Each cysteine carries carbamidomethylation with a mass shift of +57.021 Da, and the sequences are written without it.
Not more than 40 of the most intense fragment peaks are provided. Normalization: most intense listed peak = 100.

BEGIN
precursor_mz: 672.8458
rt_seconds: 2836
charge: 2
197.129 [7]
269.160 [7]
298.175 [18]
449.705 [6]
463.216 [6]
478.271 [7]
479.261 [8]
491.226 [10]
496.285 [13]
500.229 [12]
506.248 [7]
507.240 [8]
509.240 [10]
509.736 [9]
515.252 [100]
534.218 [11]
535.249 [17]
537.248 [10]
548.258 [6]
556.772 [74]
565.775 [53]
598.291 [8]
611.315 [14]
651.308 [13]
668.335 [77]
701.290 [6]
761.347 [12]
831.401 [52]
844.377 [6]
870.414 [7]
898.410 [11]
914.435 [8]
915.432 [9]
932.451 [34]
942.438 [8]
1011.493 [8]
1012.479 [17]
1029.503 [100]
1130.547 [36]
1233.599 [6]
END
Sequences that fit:
1. LTTPTYGDLNHL, 99%
Mods: none; Molecular formula: C60H93N15O20; Calculated monoisotopic mass: 1343.6721 Da; Share of listed intensity explained: 82%; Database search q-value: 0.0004; Residues whose order the peaks leave open: L1-T2, L9-N10, H11-L12
Fragment annotation:
  197.129 b2-H2O
  269.160 y2
  298.175 b3-H2O
  463.216 internal TPTY
  479.261 y4-NH3
  496.285 y4
  506.248 y9-H2O 2+
  515.252 y9 2+
  534.218 internal PTYGD
  556.772 y10-H2O 2+
  565.775 y10 2+
  598.291 b11-H2O 2+
  611.315 y5
  651.308 y6-NH3
  668.335 y6
  831.401 y7
  914.435 y8-H2O
  915.432 y8-NH3
  932.451 y8
  1011.493 y9-H2O
  1012.479 y9-NH3
  1029.503 y9
  1130.547 y10

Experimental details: The biological material was derived from Homo sapiens. Recorded for this sample: strain: FreeStyle 293-F; material: cells; treatment: glucagon (1-29); dose: 1 µM; time: 10 min. Digested with trypsin.